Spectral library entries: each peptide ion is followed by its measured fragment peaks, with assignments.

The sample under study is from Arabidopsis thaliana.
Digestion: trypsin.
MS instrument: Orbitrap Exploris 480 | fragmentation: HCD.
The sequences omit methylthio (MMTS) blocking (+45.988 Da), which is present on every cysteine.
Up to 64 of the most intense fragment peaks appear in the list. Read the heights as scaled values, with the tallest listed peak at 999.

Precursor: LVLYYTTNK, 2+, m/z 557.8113
<pre>
120.081=93
122.009=101
129.103=227 <y1-H2O>
130.065=52
130.087=74 <y1-NH3>
136.076=288 <imm(Y)>
145.098=97
147.113=113 <y1>
169.134=71
173.092=50
173.129=48
175.119=137
185.093=50 <int. TT-H2O>
185.165=999 <a2>
197.129=60
201.124=41
203.103=115 <int. TT>
213.088=54
213.160=603 <b2>
223.003=213
226.119=40
227.296=167
231.098=71
242.150=42
244.167=40
249.160=164 <int. LY-CO>
260.198=32
261.157=110 <y2>
265.119=48 <int. YT>
271.007=246
272.136=54
277.155=117 <int. LY>
289.163=98
299.002=120
299.140=40 <int. YY-CO>
320.074=52
326.244=82 <b3>
327.134=40 <int. YY>
362.204=187 <y3>
371.204=37
382.039=44
388.232=210
400.717=86
459.756=48
463.251=184 <y4>
501.317=155
508.283=125
573.361=36
574.331=33
588.347=647
626.316=351 <y5>
699.382=66
701.420=37
717.391=357
789.379=346 <y6>
800.429=56
814.507=72
818.440=454
884.456=36 <y7-H2O>
902.464=506 <y7>
918.504=151
942.565=38
967.437=96
1001.536=66 <y8>
</pre>
Match confidence: 0.99

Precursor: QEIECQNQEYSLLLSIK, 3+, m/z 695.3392
<pre>
122.010=158
129.066=114
129.103=117 <y1-H2O>
130.087=125 <y1-NH3>
132.077=133
136.076=863 <imm(Y)>
147.113=305 <y1>
173.129=131 <int. SL-CO>
195.077=75
201.124=126 <int. SL>
213.088=98
226.083=294
227.176=69 <int. LL>
230.115=162 <a2>
240.099=148 <b2-H2O>
241.083=197 <b2-NH3>
243.110=160 <int. QN>
243.135=200 <int. EI>
258.109=421 <b2>
260.198=145 <y2>
261.037=77
278.064=151 <int. CQ>
296.198=87 <int. SLL-H2O>
314.208=171 <int. SLL>
326.172=147
337.116=192
346.178=100
347.230=649 <y3>
353.183=176 <b3-H2O>
354.166=253 <b3-NH3>
355.126=78
371.194=276 <b3>
372.153=74 <int. NQE>
375.081=90
389.096=94 <int. ECQ-H2O>
407.107=74 <int. ECQ>
409.283=89
427.292=69 <int. SLLL>
446.173=88
460.315=472 <y4>
477.273=73 <int. YSLL>
482.227=310 <b4-H2O>
483.209=149 <b4-NH3>
496.315=110
500.237=383 <b4>
573.399=457 <y5>
631.226=162 <b5-H2O>
648.251=119
649.236=185 <b5>
659.376=69
666.261=172
686.484=353 <y6>
747.368=70
759.283=143 <b6-H2O>
773.516=893 <y7>
777.294=206 <b6>
874.314=102 <b7-NH3>
936.580=999 <y8>
1002.367=77 <b8-NH3>
1047.611=79 <y9-H2O>
1065.623=535 <y9>
1131.405=73 <b9-NH3>
1176.655=106 <y10-NH3>
1193.679=88 <y10>
</pre>
Match confidence: 0.99

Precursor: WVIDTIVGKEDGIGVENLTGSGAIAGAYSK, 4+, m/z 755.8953
<pre>
120.081=230
129.103=183 <y1-H2O>
130.065=999
136.076=646 <imm(Y)>
147.113=105 <y1>
157.097=186 <int. VG>
159.092=485 <imm(W)>
170.060=655
171.077=64
174.124=153
175.119=127
201.124=79
226.083=62 <int. EN-H2O>
227.104=81
227.296=543
234.145=130 <y2>
241.135=101
244.094=90 <int. EN>
249.161=136
258.161=552 <a2>
262.120=97
277.156=89
286.156=369 <b2>
312.157=82 <int. IDT-H2O>
330.167=70 <int. IDT>
333.157=89
391.676=242
397.211=118 <y3>
399.240=62 <b3>
429.239=70 <int. VIDT>
435.192=140
441.221=226
468.247=63 <y4>
525.268=322 <y5>
556.247=116
596.306=502 <y6>
600.299=69
615.315=61 <b5>
629.809=64
657.331=103
685.293=67
709.389=210 <y7>
728.397=124 <b6>
742.396=65 <b14++>
780.431=110 <y8>
782.345=560
800.807=88
827.458=112
837.449=285 <y9>
856.465=67
869.376=566
885.448=83
924.478=120 <y10>
952.539=81
981.504=452 <y11>
982.466=382
984.497=66
999.479=104
1082.551=354 <y12>
1145.524=429
1258.614=94
1421.677=74
1426.756=86 <b13>
1484.782=63
</pre>
Match confidence: 0.99

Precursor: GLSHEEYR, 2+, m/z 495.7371
<pre>
129.102=190
136.076=71 <imm(Y)>
143.118=999 <a2>
143.125=60
147.113=48
158.093=61 <y1-NH3>
158.101=94
159.113=116
166.062=54
171.113=267 <b2>
175.087=60
175.120=192 <y1>
197.104=110 <int. SH-CO>
201.124=53 <int. LS>
203.122=332
208.072=52
216.099=50
225.099=253 <int. SH>
227.292=275
229.118=57
231.117=56
258.144=54 <b3>
267.110=57 <int. HE>
276.103=42
290.115=36
316.290=35
321.156=56 <y2-NH3>
338.183=536 <y2>
349.157=37
354.142=56 <int. SHE>
358.209=41
367.168=788 <y5++>
367.210=78 <a4>
380.195=35
384.161=48
392.672=48
395.205=59 <b4>
401.678=188 <y6-H2O++>
410.684=868 <y6++>
415.231=80
448.503=35
467.226=324 <y3>
469.213=55
478.219=47
483.186=76 <int. SHEE>
486.268=58
486.732=103 <prec-H2O++>
562.261=93
578.259=62 <y4-H2O>
596.268=944 <y4>
596.326=52
614.328=44
618.262=36
653.291=110 <b6>
687.373=37
697.364=158
716.303=48 <y5-NH3>
733.327=453 <y5>
761.362=267
796.432=42
802.353=93 <y6-H2O>
803.342=52
804.427=99
820.360=875 <y6>
</pre>
Match confidence: 0.99

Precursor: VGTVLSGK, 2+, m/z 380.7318
<pre>
127.050=28 <int. SG-H2O>
129.103=316 <a2>
129.108=20
130.087=70 <y1-NH3>
136.076=34
145.061=21 <int. SG>
147.113=205 <y1>
155.118=38
157.098=216 <b2>
159.077=69 <int. GT>
161.092=23
173.056=22
173.129=142 <int. TV-CO>
175.120=36
183.114=67 <int. TV-H2O>
185.165=31 <int. VL-CO>
186.124=47 <y2-H2O>
187.108=68 <y2-NH3>
201.124=115 <int. TV>
204.135=195 <y2>
212.140=92
213.124=22
213.160=31 <int. VL>
227.288=62
227.304=74
231.062=26
240.135=277 <b3-H2O>
253.119=21
258.146=166 <b3>
260.198=45
268.130=41
273.157=25 <y3-H2O>
291.167=586 <y3>
293.682=21 <y6-H2O++>
311.208=75
322.193=260 <y7-H2O++>
327.167=39
331.235=26
339.202=22 <b4-H2O>
343.235=21
345.178=26
353.219=38
366.179=23
371.201=21
371.230=47 <int. GTVL>
371.728=57 <prec-H2O++>
386.241=49 <y4-H2O>
400.230=32
403.229=20
404.251=552 <y4>
440.252=42
458.263=33
460.248=26
460.283=23
490.253=36
497.272=27
503.319=227 <y5>
531.315=36
573.334=30
604.368=287 <y6>
625.366=28
643.379=412 <y7-H2O>
660.361=26
661.389=999 <y7>
</pre>
Match confidence: 0.99

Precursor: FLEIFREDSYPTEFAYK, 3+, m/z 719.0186
<pre>
120.081=999 <imm(F)>
120.291=46
121.221=53
129.103=82 <y1-H2O>
136.076=341 <imm(Y)>
147.113=160 <y1>
155.109=46
225.666=48
227.285=207
227.302=454
233.165=526 <a2>
258.602=46
261.162=157 <b2>
310.177=179 <y2>
363.965=62
381.214=133 <y3>
390.203=84 <b3>
428.214=111 <y7++>
475.568=48
479.017=50
494.655=49
528.287=70 <y4>
546.258=64 <int. PTEFA>
657.322=101 <y5>
758.371=141 <y6>
790.375=57
826.889=115 <y13++>
855.426=243 <y7>
883.930=67
939.448=65 <y15-NH3++>
947.951=321 <y15++>
1004.494=104 <y16++>
1040.469=91
1137.548=71 <b9>
1367.628=78
1585.729=72
1738.519=71
1999.001=61
</pre>
Match confidence: 0.99